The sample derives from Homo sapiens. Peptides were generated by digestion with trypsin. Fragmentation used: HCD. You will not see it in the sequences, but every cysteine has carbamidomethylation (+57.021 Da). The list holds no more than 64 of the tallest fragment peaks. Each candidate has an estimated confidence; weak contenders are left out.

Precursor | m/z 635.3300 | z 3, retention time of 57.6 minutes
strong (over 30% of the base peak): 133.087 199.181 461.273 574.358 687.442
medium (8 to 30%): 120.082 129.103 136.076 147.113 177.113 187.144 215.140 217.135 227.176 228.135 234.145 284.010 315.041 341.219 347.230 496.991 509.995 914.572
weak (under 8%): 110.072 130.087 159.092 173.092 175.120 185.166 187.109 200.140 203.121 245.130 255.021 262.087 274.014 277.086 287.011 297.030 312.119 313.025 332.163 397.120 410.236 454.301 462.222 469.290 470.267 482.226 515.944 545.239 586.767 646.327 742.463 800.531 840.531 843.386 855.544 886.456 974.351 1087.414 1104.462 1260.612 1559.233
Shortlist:
#1 LLQDDEEM(ox)NILINLSK | very strong
Mods: oxidation on M8
Elemental formula: C81H138N20O30S
Calculated monoisotopic mass: 1902.9608 Da
Matched intensity: 57%
From protein: Dual specificity calcium/calmodulin-dependent 3',5'-cyclic nucleotide phosphodiesterase 1C (PDE1C, Q14123)
Residues: 308-323
Residues whose order the peaks leave open: Q3-D4, D5-E7
Peak assignments: 687.442 [y_6]; 574.358 [y_5]; 199.181 [a_2]; 461.273 [y_4]; 227.176 [b_2]; 341.219 [internal NIL]; 234.145 [y_2]; 147.113 [y_1]; 129.103 [y_1-H2O]; 914.572 [y_8]; 228.135 [internal NI]; 347.230 [y_3]; 1104.462 [b_9]; 800.531 [y_7]; 200.140 [internal NI-CO]; 843.386 [b_7]; 454.301 [internal NILI]; 1087.414 [b_9-NH3]; 130.087 [y_1-NH3]; 470.267 [b_4]; 262.087 [internal M(ox)N]; 277.086 [internal EM(ox)]